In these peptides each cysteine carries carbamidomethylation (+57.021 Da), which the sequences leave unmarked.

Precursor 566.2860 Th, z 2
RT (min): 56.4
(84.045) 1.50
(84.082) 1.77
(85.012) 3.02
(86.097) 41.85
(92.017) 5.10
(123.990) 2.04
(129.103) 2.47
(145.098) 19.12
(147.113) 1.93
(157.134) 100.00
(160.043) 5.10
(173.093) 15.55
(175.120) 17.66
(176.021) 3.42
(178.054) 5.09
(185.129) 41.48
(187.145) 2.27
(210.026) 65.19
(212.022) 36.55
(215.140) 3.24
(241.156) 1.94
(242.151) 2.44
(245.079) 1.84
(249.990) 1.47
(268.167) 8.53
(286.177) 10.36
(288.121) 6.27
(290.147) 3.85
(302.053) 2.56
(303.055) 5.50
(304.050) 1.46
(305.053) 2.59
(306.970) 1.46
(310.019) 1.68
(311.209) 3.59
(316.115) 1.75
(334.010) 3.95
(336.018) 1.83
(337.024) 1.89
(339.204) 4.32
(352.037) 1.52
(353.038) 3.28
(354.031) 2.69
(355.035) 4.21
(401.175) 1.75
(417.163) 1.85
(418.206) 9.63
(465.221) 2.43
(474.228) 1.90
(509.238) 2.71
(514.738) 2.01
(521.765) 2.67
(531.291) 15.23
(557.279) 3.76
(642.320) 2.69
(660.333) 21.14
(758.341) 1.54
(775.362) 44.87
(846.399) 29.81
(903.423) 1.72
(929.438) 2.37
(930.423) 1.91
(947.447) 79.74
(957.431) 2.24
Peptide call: AITADELQDR
Confidence: confident
Runners-up: none in contention
Mods: none; Chemical formula: C46H78N14O19; Explained intensity: 74%; Bond coverage: 8 of 9; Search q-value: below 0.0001; Neutral mass: 1130.557 Da
Assigned peaks: 84.05 is E-H2O immonium, 86.10 is L/I immonium, 145.10 is TA-CO internal, 157.13 is a2, 173.09 is TA internal, 175.12 is y1, 185.13 is b2, 187.15 is IT-CO internal, 215.14 is IT internal, 242.15 is LQ internal, 245.08 is DE internal, 268.17 is b3-H2O, 286.18 is b3, 288.12 is TAD internal, 290.15 is y2, 316.12 is ADE internal, 339.20 is b4-H2O, 401.18 is y3-NH3, 417.16 is TADE internal, 418.21 is y3, 465.22 is y8-H2O^2, 474.23 is y8^2, 521.77 is y9-H2O^2, 531.29 is y4, 557.28 is prec-H2O^2, 642.32 is y5-H2O, 660.33 is y5, 758.34 is y6-NH3, 775.36 is y6, 846.40 is y7, 929.44 is y8-H2O, 930.42 is y8-NH3, 947.45 is y8

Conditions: Proteolytic enzyme: trypsin. Source instrument: Q Exactive.